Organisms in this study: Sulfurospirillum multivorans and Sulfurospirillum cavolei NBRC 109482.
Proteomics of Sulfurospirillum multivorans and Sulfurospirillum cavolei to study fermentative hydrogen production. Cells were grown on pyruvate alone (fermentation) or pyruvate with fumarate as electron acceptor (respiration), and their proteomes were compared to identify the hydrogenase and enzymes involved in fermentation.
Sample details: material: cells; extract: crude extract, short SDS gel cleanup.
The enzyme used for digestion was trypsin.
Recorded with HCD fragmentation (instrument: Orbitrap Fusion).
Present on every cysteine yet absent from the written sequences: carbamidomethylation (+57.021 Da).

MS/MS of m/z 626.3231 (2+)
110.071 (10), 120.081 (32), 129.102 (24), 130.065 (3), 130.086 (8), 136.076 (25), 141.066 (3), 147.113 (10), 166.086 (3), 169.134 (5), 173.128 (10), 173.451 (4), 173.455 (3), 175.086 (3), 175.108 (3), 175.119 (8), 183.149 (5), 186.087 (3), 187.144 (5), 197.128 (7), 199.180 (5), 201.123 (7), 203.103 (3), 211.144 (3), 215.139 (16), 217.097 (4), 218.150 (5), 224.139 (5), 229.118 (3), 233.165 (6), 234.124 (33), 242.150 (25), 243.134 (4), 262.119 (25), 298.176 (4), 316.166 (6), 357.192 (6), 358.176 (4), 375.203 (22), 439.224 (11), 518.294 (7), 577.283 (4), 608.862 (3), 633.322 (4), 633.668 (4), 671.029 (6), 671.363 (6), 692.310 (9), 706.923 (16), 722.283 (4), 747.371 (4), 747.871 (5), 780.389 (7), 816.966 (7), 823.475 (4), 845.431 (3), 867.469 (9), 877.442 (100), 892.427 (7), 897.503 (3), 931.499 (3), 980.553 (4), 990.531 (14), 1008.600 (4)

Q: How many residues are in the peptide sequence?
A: It has 10 residues.

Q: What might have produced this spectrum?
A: NFLPFDETLR
Certainty: firm

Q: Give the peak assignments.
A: 175.119 is y1; 518.294 is y4; 633.322 is y5; 780.389 is y6; 877.442 is y7; 439.224 is y7²⁺; 990.531 is y8; 262.119 is b2; 375.203 is b3; 357.192 is b3-H2O; 358.176 is b3-NH3; 234.124 is a2; 183.149 is int(LP-CO); 187.144 is int(TL-CO); 197.128 is int(TL-H2O); 211.144 is int(LP); 215.139 is int(TL); 120.081 is imm. F

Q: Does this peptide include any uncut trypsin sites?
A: The peptide contains none.

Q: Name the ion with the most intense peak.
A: The identity of the m/z 877.442 peak is y7: the last 7 residues (PFDETLR), charge 1+.

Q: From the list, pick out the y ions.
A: y1, y4, y5, y6, y7 and y8.

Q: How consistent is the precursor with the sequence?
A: Compared with the calculated m/z (626.3220), the error amounts to +1.7 ppm.